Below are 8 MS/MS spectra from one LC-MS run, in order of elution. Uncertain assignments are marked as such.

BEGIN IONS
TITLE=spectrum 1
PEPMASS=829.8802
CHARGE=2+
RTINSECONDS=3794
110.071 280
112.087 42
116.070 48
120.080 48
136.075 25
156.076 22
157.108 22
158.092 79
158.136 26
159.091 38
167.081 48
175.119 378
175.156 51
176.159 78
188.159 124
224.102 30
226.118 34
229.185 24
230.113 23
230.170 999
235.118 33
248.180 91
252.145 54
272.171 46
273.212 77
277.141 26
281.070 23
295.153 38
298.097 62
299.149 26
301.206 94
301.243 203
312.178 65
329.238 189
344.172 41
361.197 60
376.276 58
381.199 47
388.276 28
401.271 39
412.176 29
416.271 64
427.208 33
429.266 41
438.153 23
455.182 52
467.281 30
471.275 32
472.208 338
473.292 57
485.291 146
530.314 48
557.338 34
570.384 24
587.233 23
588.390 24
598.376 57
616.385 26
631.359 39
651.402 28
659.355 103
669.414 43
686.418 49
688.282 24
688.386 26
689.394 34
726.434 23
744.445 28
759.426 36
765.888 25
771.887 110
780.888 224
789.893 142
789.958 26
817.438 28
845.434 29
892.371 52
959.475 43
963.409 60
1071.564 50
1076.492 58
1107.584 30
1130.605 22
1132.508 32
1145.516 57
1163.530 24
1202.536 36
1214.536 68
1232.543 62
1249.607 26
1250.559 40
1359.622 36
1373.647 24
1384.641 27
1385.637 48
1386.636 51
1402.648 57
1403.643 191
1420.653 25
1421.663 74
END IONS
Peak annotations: y1 +R = 175.12, y2 +H = 312.18, y3 +C[+57.0215] = 472.21, y4 +D = 587.23, y5 +T = 688.28, y7 +GF = 892.37, y8 +A = 963.41, y9 +L = 1076.49, b1 +[+229.1629]-V = 329.24, b2 +S = 416.27, y1-H2O = 157.11, y1-NH3 = 158.09, y2-NH3 = 295.15, y3-NH3 = 455.18, y10-H3PO4 = 1145.52, y11-H3PO4 = 1232.54, b3-H3PO4 = 485.29, b4-H3PO4 = 598.38, b5-H3PO4 = 669.41, b6-H3PO4 = 726.43, b10-H3PO4 = 1249.61, a1 = 301.24, a2 = 388.28, parent-H3PO4^2 = 780.89, H immonium = 110.07, R-NH3 immonium = 112.09, F immonium = 120.08, tag ion = 230.17
Candidates: {"[+229.1629]-VSS[+79.9663]LAGFTDC[+57.0215]HR": "98%"}
Calculated mass: 1657.7486 Da | Intensity explained: 53% | Backbone bonds with an ion: 10 of 11 | Neutral mass: 1657.746 Da

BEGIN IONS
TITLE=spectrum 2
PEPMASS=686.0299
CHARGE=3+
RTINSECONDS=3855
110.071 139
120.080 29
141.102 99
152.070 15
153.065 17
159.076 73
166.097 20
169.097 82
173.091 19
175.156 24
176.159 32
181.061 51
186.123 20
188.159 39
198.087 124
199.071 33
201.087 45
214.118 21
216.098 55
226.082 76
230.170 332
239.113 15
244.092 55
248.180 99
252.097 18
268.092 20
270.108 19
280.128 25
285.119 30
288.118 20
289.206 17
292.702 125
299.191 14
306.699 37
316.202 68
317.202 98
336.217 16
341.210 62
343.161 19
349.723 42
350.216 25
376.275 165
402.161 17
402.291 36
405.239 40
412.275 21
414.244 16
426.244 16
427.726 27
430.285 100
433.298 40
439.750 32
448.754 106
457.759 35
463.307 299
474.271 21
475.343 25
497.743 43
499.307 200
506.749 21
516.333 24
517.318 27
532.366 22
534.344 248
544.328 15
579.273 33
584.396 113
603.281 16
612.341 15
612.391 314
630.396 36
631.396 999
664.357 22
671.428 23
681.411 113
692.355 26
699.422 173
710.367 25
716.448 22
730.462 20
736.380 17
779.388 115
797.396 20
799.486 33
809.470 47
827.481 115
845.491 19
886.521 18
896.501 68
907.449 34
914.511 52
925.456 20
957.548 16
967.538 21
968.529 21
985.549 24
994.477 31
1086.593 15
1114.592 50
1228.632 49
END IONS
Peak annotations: y1 +K[+229.1629] = 376.28, y2 +S = 463.31, y3 +A = 534.34, y4 +P = 631.40, y4^2 = 316.20, y5 +V = 730.46, b1 +[+229.1629]-S = 317.20, b2 +I = 430.29, b4 +S[+79.9663]L = 710.37, b5 +S = 797.40, b6 +Q = 925.46, y3-H2O = 516.33, y3-NH3 = 517.32, y6-NH3^2 = 414.24, b2-H2O = 412.28, b3-H3PO4 = 499.31, b3-H2O = 579.27, b4-H3PO4 = 612.39, b4-H2O = 692.36, b5-H3PO4 = 699.42, b5-H2O = 779.39, b6-H3PO4 = 827.48, b6-H2O = 907.45, b7-H3PO4 = 914.51, b7-H2O = 994.48, b8-H3PO4 = 985.55, b9-H3PO4 = 1114.59, b10-H3PO4 = 1228.63, a1 = 289.21, a2 = 402.29, int PA-CO = 141.10, int SA = 159.08, int PA = 169.10, int AE-CO = 173.09, int NV-CO = 186.12, int SQ-H2O = 198.09, int AE = 201.09, int NV = 214.12, int SQ = 216.10, int EN-H2O = 226.08, int EN = 244.09, int SAE-H2O = 270.11, int SAE = 288.12, int ENV = 343.16, int SAEN = 402.16, tag ion = 230.17
Candidates: {"[+229.1629]-SIS[+79.9663]LSQSAENVPASK[+229.1629]": "95%"}
Calculated mass: 2055.0655 Da | Intensity explained: 69% | Backbone bonds with an ion: 10 of 14 | Neutral mass: 2055.068 Da

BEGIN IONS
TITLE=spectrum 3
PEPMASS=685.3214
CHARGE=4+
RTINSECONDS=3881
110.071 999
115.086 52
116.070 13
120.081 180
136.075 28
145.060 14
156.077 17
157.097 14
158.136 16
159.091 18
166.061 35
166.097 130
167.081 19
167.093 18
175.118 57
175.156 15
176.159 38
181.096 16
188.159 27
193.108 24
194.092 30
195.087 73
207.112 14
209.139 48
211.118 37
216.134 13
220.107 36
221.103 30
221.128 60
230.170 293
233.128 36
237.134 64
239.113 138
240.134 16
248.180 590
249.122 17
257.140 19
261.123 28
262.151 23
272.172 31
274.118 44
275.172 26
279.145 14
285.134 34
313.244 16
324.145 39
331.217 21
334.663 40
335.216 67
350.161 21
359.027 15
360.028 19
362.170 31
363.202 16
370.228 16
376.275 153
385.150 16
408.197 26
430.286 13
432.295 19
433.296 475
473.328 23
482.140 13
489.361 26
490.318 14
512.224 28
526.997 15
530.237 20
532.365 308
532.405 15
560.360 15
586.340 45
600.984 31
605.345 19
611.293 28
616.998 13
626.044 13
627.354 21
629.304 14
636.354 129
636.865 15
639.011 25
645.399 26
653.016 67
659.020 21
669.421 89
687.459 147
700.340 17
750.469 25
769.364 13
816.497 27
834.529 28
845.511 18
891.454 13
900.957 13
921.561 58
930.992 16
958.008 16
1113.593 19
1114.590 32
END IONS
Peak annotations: y1 +K[+229.1629] = 376.28, y2 +G = 433.30, y3 +V = 532.37, y4 +H = 669.42, y4^2 = 335.22, y5 +F = 816.50, H immonium = 110.07, F immonium = 120.08, tag ion = 230.17
Candidates: {"[+229.1629]-HTFSGVAS[+79.9663]VES[+79.9663]SSGEAFHVGK[+229.1629]": "10%", "[+229.1629]-HTFS[+79.9663]GVAS[+79.9663]VESSSGEAFHVGK[+229.1629]": "10%", "[+229.1629]-HT[+79.9663]FS[+79.9663]GVASVESSSGEAFHVGK[+229.1629]": "10%", "[+229.1629]-HTFSGVASVES[+79.9663]S[+79.9663]SGEAFHVGK[+229.1629]": "5%"}
The doubt is over which residue is modified.
Neutral mass: 2737.256 Da

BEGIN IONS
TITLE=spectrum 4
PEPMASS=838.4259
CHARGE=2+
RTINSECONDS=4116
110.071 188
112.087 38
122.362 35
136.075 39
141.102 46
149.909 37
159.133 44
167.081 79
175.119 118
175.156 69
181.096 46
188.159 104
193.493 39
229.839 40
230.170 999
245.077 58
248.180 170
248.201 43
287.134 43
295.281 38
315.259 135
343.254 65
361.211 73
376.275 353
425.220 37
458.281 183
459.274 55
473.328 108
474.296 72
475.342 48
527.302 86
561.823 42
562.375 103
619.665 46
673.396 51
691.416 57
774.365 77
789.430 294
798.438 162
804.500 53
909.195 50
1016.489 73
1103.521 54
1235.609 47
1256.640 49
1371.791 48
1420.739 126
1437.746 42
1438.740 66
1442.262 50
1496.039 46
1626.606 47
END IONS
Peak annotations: y1 +K[+229.1629] = 376.28, y2 +V = 475.34, y3 +S = 562.38, y4 +E = 691.42, y5 +L = 804.50, b1 +[+229.1629]-L = 343.25, b2 +D = 458.28, y9-H3PO4 = 1235.61, b3-H3PO4 = 527.30, b5-H3PO4 = 774.37, b7-H3PO4 = 1016.49, b8-H3PO4 = 1103.52, a1 = 315.26, parent-H3PO4^2 = 789.43, tag ion = 230.17
Candidates: {"[+229.1629]-LDS[+79.9663]SC[+57.0215]LESVK[+229.1629]": "85%", "[+229.1629]-LDSS[+79.9663]C[+57.0215]LESVK[+229.1629]": "15%"}
The doubt is over which residue is modified.
Calculated mass: 1674.8305 Da | Intensity explained: 52% | Backbone bonds with an ion: 7 of 9 | Neutral mass: 1674.837 Da

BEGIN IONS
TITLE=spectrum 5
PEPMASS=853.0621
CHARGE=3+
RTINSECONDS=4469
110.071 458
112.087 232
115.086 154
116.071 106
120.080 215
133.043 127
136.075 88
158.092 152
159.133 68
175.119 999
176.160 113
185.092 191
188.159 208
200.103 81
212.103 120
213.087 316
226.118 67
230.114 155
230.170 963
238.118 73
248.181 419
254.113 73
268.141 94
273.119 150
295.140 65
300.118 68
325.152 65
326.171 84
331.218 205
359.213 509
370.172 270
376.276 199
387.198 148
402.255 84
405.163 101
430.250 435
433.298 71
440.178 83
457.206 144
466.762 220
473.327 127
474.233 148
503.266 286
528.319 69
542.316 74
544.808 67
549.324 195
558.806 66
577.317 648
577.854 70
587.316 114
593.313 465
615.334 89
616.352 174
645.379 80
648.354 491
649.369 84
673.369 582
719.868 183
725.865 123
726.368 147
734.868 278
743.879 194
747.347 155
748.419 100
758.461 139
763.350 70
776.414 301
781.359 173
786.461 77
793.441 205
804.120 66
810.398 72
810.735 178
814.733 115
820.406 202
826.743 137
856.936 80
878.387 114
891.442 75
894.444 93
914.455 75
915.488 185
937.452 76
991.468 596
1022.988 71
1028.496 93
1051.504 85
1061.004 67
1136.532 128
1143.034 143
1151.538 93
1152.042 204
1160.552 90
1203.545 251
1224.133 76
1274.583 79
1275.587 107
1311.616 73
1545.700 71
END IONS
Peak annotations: y1 +R = 175.12, y3 +PD = 387.20, y4 +S = 474.23, y5 +L = 587.32, y6 +C[+57.0215] = 747.35, y7 +M = 878.39, y8 +L = 991.47, y10 +PD = 1203.55, y11 +A = 1274.58, b1 +[+229.1629]-E = 359.21, b2 +A = 430.25, b3 +F = 577.32, b4 +A = 648.35, b5 +Q = 776.41, b6^2 +R = 466.76, b8^2 +PS = 558.81, y1-NH3 = 158.09, y2-NH3 = 273.12, y3-NH3 = 370.17, y4-NH3 = 457.21, b6-NH3 = 915.49, b9-H3PO4^2 = 593.31, b12-H3PO4^2 = 734.87, b14-H3PO4^2 = 856.94, a1 = 331.22, a2 = 402.26, a3 = 549.32, a5 = 748.42, parent-H3PO4^3 = 820.41, int PS = 185.09, int AQ = 200.10, int PD = 213.09, int SPD = 300.12, int PDL = 326.17, int LMC[+57.0215] = 405.16, R-NH3 immonium = 112.09, F immonium = 120.08, C(cam) immonium = 133.04, tag ion = 230.17, y11+i = 1275.59
Candidates: {"[+229.1629]-EAFAQRPSS[+79.9663]APDLMC[+57.0215]LSPDR": "90%", "[+229.1629]-EAFAQRPS[+79.9663]SAPDLMC[+57.0215]LSPDR": "5%"}
The doubt is over which residue is modified.
Calculated mass: 2556.1705 Da | Intensity explained: 57% | Backbone bonds with an ion: 16 of 19 | Neutral mass: 2556.164 Da

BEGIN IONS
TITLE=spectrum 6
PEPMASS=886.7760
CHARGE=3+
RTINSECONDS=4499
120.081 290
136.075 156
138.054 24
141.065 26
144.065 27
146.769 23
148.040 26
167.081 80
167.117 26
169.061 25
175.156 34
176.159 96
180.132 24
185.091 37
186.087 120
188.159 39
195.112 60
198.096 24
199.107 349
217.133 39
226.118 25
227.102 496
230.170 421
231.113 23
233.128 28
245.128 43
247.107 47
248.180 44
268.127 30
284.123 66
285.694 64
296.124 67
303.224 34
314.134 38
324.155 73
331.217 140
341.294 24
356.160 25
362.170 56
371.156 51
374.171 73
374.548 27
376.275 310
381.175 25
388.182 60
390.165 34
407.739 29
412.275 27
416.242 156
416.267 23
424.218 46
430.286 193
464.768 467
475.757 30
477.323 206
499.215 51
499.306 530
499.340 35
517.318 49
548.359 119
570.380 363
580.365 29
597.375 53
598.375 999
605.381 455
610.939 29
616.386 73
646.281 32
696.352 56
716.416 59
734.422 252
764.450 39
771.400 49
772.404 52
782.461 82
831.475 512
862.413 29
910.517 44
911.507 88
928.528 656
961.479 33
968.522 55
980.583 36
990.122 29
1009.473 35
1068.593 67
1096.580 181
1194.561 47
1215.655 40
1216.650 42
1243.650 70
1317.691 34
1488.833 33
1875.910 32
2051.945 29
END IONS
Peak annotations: y1 +K[+229.1629] = 376.28, y2 +T = 477.32, y3 +A = 548.36, y4 +G = 605.38, y5 +E = 734.42, y6 +P = 831.48, y6^2 = 416.24, y7 +P = 928.53, y7^2 = 464.77, y10 +PEY = 1317.69, b1 +[+229.1629]-T = 331.22, b2 +V = 430.29, b3 +S = 517.32, b4 +V = 616.39, b7 +PS[+79.9663]E = 1009.47, b9 +GQ = 1194.56, y5-H2O = 716.42, y7-H2O = 910.52, b2-H2O = 412.28, b3-H2O = 499.31, b4-H2O = 598.38, b6-H3PO4 = 782.46, b7-H3PO4 = 911.51, b8-H3PO4 = 968.52, b9-H3PO4 = 1096.58, b10-H3PO4 = 1243.65, a1 = 303.22, int PP-CO = 167.12, int GQ = 186.09, int PP = 195.11, int PE-CO = 199.11, int FP-CO = 217.13, int PE = 227.10, int FP = 245.13, int PEG = 284.12, int PPE = 324.16, int FPE-H2O = 356.16, int FPE = 374.17, int PPEG = 381.18, int PEY = 390.17, F immonium = 120.08, Y immonium = 136.08, tag ion = 230.17
Candidates: {"[+229.1629]-TVSVPS[+79.9663]EGQFPEYPPEGATK[+229.1629]": "55%", "[+229.1629]-TVS[+79.9663]VPSEGQFPEYPPEGATK[+229.1629]": "45%"}
The doubt is over which residue is modified.
Neutral mass: 2657.306 Da

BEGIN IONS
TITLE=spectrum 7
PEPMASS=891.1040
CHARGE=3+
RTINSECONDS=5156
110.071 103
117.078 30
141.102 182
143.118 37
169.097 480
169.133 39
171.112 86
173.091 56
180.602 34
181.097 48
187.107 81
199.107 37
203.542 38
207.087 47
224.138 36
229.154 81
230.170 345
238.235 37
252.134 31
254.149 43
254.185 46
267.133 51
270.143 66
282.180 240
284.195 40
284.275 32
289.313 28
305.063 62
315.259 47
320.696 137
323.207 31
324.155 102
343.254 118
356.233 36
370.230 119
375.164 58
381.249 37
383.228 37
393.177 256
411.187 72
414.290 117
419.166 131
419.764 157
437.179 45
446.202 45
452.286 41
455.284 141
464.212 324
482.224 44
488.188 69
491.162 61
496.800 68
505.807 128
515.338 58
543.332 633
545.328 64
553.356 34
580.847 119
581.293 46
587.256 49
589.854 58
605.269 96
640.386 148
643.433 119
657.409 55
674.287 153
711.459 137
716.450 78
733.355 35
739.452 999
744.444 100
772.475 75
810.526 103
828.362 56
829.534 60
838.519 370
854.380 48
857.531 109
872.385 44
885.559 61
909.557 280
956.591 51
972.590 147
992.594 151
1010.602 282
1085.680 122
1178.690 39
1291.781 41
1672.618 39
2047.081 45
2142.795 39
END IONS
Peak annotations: y2 +PA = 187.11, y4 +HS[+79.9663] = 491.16, b1 +[+229.1629]-L = 343.25, b2 +A = 414.29, b3 +E = 543.33, b4 +P = 640.39, b5 +V = 739.45, b6 +V = 838.52, b7 +A = 909.56, b8 +T = 1010.60, b10 +PA = 1178.69, b11 +L = 1291.78, y2-H2O = 169.10, y6-H3PO4 = 605.27, b8-H2O = 992.59, a1 = 315.26, a3 = 515.34, a5 = 711.46, a6 = 810.53, int ATP-H2O = 252.13, int ATP = 270.14, int PAL = 282.18, int ALV = 284.20, int PALV = 381.25, int TPAL = 383.23, int PALVA = 452.29, H immonium = 110.07, tag ion = 230.17
Candidates: {"[+229.1629]-LAEPVVATPALVAAAPTS[+79.9663]PDHS[+79.9663]PA": "75%", "[+229.1629]-LAEPVVATPALVAAAPT[+79.9663]SPDHS[+79.9663]PA": "25%"}
The doubt is over which residue is modified.
Neutral mass: 2670.290 Da

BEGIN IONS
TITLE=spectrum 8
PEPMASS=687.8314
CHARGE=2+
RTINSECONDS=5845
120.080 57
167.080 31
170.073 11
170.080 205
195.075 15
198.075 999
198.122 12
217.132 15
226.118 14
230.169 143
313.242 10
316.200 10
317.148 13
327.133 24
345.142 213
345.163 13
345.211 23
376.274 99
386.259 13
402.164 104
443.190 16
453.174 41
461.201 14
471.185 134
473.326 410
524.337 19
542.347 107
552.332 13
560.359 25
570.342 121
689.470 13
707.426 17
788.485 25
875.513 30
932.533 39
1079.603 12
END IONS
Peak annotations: y1 +K[+229.1629] = 376.27, y2 +P = 473.33, y3-H3PO4 = 542.35, tag ion = 230.17
Candidates: {"[+229.1629]-S[+79.9663]PGPSS[+79.9663]PK[+229.1629]": "50%", "[+229.1629]-S[+79.9663]PGPS[+79.9663]SPK[+229.1629]": "30%", "[+229.1629]-SPGPS[+79.9663]S[+79.9663]PK[+229.1629]": "5%"}
The doubt is over which residue is modified.
Neutral mass: 1373.648 Da

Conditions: Sample species: Homo sapiens. Proteolytic enzyme: trypsin. MS instrument: Q Exactive.